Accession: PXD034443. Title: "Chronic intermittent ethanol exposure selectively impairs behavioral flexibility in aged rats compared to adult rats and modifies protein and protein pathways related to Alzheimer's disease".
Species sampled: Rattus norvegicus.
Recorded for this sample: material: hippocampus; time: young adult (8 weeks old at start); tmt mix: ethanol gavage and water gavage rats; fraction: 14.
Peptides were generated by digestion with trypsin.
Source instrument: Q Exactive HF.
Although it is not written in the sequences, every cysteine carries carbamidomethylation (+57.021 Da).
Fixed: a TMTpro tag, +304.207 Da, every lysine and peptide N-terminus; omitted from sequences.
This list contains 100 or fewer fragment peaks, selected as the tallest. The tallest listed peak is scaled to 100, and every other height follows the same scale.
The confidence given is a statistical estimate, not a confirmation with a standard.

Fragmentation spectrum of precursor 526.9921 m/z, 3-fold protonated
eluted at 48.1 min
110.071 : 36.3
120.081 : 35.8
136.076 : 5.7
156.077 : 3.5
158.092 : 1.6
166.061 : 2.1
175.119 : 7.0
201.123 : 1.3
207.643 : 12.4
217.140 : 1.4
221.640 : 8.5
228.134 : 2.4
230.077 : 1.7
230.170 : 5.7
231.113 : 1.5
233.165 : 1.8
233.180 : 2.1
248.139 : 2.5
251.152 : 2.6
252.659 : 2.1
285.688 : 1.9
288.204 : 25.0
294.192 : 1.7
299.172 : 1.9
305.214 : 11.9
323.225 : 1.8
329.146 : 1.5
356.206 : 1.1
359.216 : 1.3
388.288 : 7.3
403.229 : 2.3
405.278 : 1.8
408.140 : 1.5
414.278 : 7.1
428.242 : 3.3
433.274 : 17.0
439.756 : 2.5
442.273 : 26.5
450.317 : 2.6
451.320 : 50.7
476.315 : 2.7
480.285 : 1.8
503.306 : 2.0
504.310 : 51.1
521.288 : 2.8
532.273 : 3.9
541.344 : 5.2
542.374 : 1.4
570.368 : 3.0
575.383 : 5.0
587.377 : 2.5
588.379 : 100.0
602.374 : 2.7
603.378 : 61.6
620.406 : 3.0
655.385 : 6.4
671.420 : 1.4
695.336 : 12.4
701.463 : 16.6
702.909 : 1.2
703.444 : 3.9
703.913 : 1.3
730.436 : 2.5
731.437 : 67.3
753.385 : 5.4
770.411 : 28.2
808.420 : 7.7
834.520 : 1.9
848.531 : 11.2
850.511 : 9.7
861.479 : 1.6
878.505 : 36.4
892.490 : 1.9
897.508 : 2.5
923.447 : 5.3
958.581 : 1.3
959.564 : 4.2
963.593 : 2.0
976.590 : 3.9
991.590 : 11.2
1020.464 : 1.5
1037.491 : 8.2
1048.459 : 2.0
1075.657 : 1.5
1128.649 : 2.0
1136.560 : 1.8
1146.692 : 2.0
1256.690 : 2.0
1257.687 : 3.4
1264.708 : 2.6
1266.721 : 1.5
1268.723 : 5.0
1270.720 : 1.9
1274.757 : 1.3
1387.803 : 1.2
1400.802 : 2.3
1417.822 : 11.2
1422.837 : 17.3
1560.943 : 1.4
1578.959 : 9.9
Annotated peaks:
451.320: y1
588.379: y2
701.463: y3
848.531: y4
976.590: y5
1075.657: y6
1146.692: y7
433.274: b1
504.310: b2
603.378: b3
731.437: b4
878.505: b5
991.590: b6
1128.649: b7
570.368: y2-H2O
959.564: y5-NH3
480.285: y5-NH3^2+
861.479: b5-NH3
405.278: a1
476.315: a2
575.383: a3
703.444: a4
850.511: a5
963.593: a6
1578.959: p
228.134: internal VQ
251.152: internal IH
299.172: internal AVQ
110.071: immonium H
120.081: immonium F
305.214: whole tag
Peptide: QAVQFIHK (99%)
Calculated monoisotopic mass: 1577.9539 Da | Cleavages seen: 7 of 7 | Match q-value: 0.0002 | Source protein: Nuclear receptor interacting protein 3 (Nrip3, D4A2K5) | Position in protein: 108-115 | Measured neutral mass: 1577.954 Da | Order not shown by the fragments: none